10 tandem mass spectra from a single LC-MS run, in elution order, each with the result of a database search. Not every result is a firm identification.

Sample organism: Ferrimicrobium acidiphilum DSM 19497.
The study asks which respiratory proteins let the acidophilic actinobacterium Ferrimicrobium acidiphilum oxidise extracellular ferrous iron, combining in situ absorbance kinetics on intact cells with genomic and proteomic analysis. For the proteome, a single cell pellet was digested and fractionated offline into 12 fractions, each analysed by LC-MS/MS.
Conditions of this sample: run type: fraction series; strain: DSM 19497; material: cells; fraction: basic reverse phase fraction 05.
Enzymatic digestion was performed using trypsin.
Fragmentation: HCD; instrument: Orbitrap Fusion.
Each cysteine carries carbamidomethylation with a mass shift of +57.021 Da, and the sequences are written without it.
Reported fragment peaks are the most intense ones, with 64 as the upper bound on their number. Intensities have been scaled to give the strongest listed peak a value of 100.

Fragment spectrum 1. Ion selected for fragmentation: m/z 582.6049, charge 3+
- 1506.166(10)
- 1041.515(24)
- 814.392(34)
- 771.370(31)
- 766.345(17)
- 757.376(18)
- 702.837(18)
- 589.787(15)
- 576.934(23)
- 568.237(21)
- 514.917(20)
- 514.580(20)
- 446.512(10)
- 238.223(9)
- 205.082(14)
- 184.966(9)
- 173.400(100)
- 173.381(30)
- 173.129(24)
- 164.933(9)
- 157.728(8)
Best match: SARPTWDINHPEHAD
Estimated confidence: 90%
Modified residues: none
Peptide ends: one end was not made by the enzyme
Assignments: 205.08: y2 | 568.24: y5 | 576.93: precursor-NH3 3+ | 589.79: b10 2+ | 702.84: b12 2+ | 771.37: b13 2+ | 814.39: b7 | 1041.52: b9

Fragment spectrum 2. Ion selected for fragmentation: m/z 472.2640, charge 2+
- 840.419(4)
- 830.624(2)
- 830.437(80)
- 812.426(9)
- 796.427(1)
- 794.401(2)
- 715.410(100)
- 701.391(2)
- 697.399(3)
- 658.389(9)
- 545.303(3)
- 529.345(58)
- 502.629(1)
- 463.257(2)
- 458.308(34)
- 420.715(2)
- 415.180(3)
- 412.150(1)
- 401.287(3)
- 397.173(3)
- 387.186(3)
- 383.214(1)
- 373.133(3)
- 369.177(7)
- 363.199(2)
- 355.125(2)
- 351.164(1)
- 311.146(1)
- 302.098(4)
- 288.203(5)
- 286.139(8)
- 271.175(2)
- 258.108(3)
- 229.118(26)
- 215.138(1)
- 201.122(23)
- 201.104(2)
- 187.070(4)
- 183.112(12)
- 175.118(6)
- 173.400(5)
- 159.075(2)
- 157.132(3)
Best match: LDGEAGILR
Estimated confidence: 99%
Modified residues: none
Peptide ends: one end was not made by the enzyme
Assignments: 159.08: int GE-CO | 175.12: y1 | 187.07: int GE | 201.12: a2 | 229.12: b2 | 258.11: int GEA | 271.18: y2-NH3 | 286.14: b3 | 288.20: y2 | 302.10: int DGE | 373.13: int DGEA | 387.19: a4 | 397.17: b4-H2O | 401.29: y3 | 415.18: b4 | 458.31: y4 | 463.26: precursor-H2O 2+ | 529.35: y5 | 658.39: y6 | 697.40: y7-H2O | 715.41: y7 | 812.43: y8-H2O | 830.44: y8

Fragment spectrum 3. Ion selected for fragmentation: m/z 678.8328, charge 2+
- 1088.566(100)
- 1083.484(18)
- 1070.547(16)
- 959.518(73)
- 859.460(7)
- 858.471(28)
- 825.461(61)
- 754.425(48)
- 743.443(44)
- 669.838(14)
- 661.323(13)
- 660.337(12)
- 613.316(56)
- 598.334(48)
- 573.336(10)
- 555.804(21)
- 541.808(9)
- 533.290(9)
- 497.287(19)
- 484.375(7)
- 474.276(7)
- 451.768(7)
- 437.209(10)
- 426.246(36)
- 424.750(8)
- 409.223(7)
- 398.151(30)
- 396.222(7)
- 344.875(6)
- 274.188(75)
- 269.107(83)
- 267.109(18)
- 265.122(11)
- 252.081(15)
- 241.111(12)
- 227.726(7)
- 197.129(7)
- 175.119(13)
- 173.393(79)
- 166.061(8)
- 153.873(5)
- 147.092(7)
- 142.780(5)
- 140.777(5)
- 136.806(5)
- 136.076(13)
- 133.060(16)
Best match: MHETN[+0.9840]GLLADVR
Estimated confidence: 99%
Modified residues: deamidation on N5
Assignments: 175.12: y1 | 241.11: a2 | 267.11: int HE | 269.11: b2 | 274.19: y2 | 398.15: b3 | 573.34: y5 | 613.32: y11 2+ | 743.44: y7 | 858.47: y8 | 959.52: y9 | 1070.55: y10-H2O | 1083.48: b10 | 1088.57: y10

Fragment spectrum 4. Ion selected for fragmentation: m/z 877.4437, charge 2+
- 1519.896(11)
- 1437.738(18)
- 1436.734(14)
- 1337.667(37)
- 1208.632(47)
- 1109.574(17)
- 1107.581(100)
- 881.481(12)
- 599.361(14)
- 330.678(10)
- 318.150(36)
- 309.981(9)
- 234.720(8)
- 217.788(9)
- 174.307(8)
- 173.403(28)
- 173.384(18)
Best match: AVM[+15.9949]VETPEGPQPVEVR
Estimated confidence: 90%
Modified residues: oxidation on M3
Peptide ends: one end was not made by the enzyme
Assignments: 318.15: b3 | 599.36: y5 | 881.48: y8 | 1107.58: y10 | 1208.63: y11 | 1337.67: y12 | 1436.73: y13 | 1437.74: y13 isotope

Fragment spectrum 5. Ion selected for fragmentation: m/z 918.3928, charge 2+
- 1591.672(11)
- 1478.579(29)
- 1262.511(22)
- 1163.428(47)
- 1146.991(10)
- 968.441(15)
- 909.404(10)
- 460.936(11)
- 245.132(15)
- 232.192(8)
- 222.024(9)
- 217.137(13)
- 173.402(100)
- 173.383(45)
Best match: LMIDTVCSDAEGAHTSE
Estimated confidence: 90%
Modified residues: only the fixed ones
Peptide ends: one end was not made by the enzyme
Assignments: 217.14: a2 | 245.13: b2 | 909.40: precursor-H2O 2+ | 1163.43: y11 | 1262.51: y12 | 1478.58: y14 | 1591.67: y15

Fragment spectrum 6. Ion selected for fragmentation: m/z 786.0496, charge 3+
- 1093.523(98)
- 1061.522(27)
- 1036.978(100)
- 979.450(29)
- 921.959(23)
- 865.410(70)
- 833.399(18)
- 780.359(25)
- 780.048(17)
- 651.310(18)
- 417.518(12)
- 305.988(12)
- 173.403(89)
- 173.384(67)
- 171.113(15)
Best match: AVIDDLGLEEPSKDPTQM[+15.9949]RPE
Estimated confidence: 75%
Competing matches: something unlisted - 25%
Assignments: 171.11: b2 | 651.31: y11 2+ | 780.05: precursor-H2O 3+ | 780.36: y13 2+ | 865.41: y15 2+ | 921.96: y16 2+ | 979.45: y17 2+ | 1036.98: y18 2+ | 1061.52: y19-CH4SO 2+ | 1093.52: y19 2+

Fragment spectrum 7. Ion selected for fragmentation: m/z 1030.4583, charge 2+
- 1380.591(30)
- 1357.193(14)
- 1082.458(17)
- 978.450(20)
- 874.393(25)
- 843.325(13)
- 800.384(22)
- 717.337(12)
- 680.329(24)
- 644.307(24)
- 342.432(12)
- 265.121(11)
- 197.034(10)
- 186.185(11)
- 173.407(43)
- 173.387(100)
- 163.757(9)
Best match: GSTISGDVYSDPSNPAATYAS
Estimated confidence: 60%
Competing matches: something unlisted - 40%
Assignments: 680.33: y7 | 717.34: b8 | 978.45: y10 | 1082.46: b11 | 1380.59: b14

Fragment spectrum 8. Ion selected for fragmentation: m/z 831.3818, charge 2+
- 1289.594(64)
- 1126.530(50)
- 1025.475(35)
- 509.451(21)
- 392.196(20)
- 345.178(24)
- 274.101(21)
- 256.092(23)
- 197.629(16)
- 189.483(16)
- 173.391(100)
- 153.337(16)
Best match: DTGVYTFEVDTDATK
Estimated confidence: 90%
Modified residues: none
Peptide ends: one end was not made by the enzyme
Assignments: 256.09: b3-H2O | 274.10: b3 | 1025.48: y9 | 1126.53: y10 | 1289.59: y11

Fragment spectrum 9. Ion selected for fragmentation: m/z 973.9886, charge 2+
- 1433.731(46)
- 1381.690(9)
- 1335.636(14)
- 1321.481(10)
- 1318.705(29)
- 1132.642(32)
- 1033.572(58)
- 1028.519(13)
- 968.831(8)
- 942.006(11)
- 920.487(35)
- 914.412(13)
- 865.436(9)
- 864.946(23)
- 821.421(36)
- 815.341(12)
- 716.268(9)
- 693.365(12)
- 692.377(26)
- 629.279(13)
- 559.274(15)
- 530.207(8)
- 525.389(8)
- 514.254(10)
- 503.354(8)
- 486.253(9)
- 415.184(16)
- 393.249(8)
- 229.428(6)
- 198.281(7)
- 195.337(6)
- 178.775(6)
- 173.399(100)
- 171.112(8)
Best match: VAEDVDGEVLVQ[+0.9840]GNQVFK
Estimated confidence: 60%
Competing matches: VAEDVDGEVLVQGNQ[+0.9840]VFK - 25%; VAEDVDGEVLVQGN[+0.9840]QVFK - 15%
The peaks do not settle the modification site.
Assignments for the leading candidate: 171.11: b2 | 393.25: y3 | 415.18: b4 | 514.25: b5 | 629.28: b6 | 692.38: y6 | 815.34: b8 | 821.42: y7 | 914.41: b9 | 920.49: y8 | 1033.57: y9 | 1132.64: y10 | 1318.71: y12 | 1433.73: y13

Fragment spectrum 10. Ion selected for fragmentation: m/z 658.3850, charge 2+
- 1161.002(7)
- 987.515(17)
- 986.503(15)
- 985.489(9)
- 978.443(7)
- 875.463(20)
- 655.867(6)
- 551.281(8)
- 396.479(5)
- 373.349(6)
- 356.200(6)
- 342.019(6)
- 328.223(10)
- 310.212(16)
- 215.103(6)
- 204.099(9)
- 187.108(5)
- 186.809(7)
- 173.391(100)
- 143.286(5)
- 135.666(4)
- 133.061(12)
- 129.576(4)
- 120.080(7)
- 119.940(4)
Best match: LLTIPAGVISFAN
Estimated confidence: 90%
Modified residues: none
Peptide ends: one end was not made by the enzyme
Assignments: 120.08: immonium F | 133.06: y1 | 204.10: y2 | 310.21: b3-H2O | 328.22: b3 | 551.28: y5 | 875.46: y9